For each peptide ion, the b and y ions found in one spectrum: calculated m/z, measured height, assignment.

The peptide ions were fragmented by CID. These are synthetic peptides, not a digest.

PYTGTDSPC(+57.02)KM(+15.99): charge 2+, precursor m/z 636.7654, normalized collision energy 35
m/z 261.123; int 20; label b2+ | m/z 294.148; int 14; label y2+ | m/z 362.171; int 15; label b3+ | m/z 419.193; int 7; label b4+ | m/z 454.179; int 8; label y3+
m/z 506.707; int 7; label y9++ | m/z 520.240; int 7; label b5+ | m/z 551.232; int 44; label y4+ | m/z 554.242; int 100; label b10++ | m/z 588.239; int 34; label y10++
m/z 722.299; int 10; label b7+ | m/z 753.291; int 15; label y6+ | m/z 819.352; int 3; label b8+ | m/z 854.338; int 10; label y7+ | m/z 911.360; int 34; label y8+
m/z 979.383; int 14; label b9+ | m/z 1012.407; int 69; label y9+ | m/z 1107.478; int 39; label b10+ | m/z 1175.471; int 7; label y10+

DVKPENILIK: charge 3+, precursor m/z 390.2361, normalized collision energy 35
m/z 147.113; int 2; label y1+ | m/z 187.144; int 25; label y3++ | m/z 215.103; int 12; label b2+ | m/z 243.686; int 2; label y4++ | m/z 260.197; int 7; label y2+
m/z 285.150; int 1; label b5++ | m/z 300.708; int 2; label y5++ | m/z 342.172; int 4; label b6++ | m/z 373.281; int 33; label y3+ | m/z 398.714; int 4; label b7++
m/z 413.755; int 2; label y7++ | m/z 455.256; int 2; label b8++ | m/z 477.803; int 100; label y8++ | m/z 486.365; int 5; label y4+ | m/z 527.337; int 2; label y9++
m/z 569.293; int 2; label b5+ | m/z 600.408; int 2; label y5+ | m/z 683.336; int 12; label b6+ | m/z 796.420; int 2; label b7+

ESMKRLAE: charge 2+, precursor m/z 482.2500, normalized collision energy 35
m/z 374.213; int 50; label y6++ | m/z 408.723; int 67; label b7++ | m/z 417.729; int 100; label y7++ | m/z 488.283; int 33; label y4+ | m/z 616.378; int 33; label y5+
m/z 747.418; int 17; label y6+

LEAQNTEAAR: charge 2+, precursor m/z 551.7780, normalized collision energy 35
m/z 175.119; int 6; label y1+ | m/z 243.134; int 38; label b2+ | m/z 246.156; int 6; label y2+ | m/z 314.171; int 9; label b3+ | m/z 317.193; int 14; label y3+
m/z 331.167; int 3; label y6++ | m/z 395.196; int 2; label y7++ | m/z 430.715; int 30; label y8++ | m/z 442.230; int 11; label b4+ | m/z 446.236; int 16; label y4+
m/z 495.236; int 7; label y9++ | m/z 547.283; int 6; label y5+ | m/z 657.320; int 3; label b6+ | m/z 661.326; int 37; label y6+ | m/z 786.363; int 4; label b7+
m/z 789.385; int 22; label y7+ | m/z 857.400; int 2; label b8+ | m/z 860.422; int 100; label y8+ | m/z 928.437; int 6; label b9+ | m/z 989.465; int 3; label y9+

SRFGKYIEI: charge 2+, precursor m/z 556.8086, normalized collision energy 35
m/z 224.619; int 4; label b4++ | m/z 244.140; int 16; label b2+ | m/z 261.145; int 10; label y2+ | m/z 361.708; int 21; label y6++ | m/z 370.198; int 9; label b6++
m/z 374.229; int 5; label y3+ | m/z 391.209; int 6; label b3+ | m/z 426.740; int 39; label b7++ | m/z 435.242; int 10; label y7++ | m/z 448.230; int 9; label b4+
m/z 491.261; int 69; label b8++ | m/z 513.293; int 5; label y8++ | m/z 537.292; int 4; label y4+ | m/z 576.325; int 45; label b5+ | m/z 665.387; int 1; label y5+
m/z 722.408; int 6; label y6+ | m/z 739.389; int 32; label b6+ | m/z 852.473; int 100; label b7+ | m/z 869.477; int 11; label y7+ | m/z 981.515; int 5; label b8+

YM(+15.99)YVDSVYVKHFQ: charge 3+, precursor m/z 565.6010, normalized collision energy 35
m/z 294.145; int 6; label y2+ | m/z 311.106; int 11; label b2+ | m/z 329.687; int 1; label y5++ | m/z 411.219; int 6; label y6++ | m/z 431.204; int 4; label y3+
m/z 460.753; int 3; label y7++ | m/z 474.169; int 5; label b3+ | m/z 504.269; int 11; label y8++ | m/z 559.299; int 5; label y4+ | m/z 611.317; int 21; label y10++
m/z 632.800; int 2; label b10++ | m/z 658.367; int 9; label y5+ | m/z 688.265; int 5; label b5+ | m/z 692.848; int 100; label y11++ | m/z 701.329; int 4; label b11++
m/z 766.366; int 28; label y12++ | m/z 775.297; int 24; label b6+ | m/z 821.430; int 12; label y6+ | m/z 874.365; int 2; label b7+ | m/z 1122.558; int 2; label y9+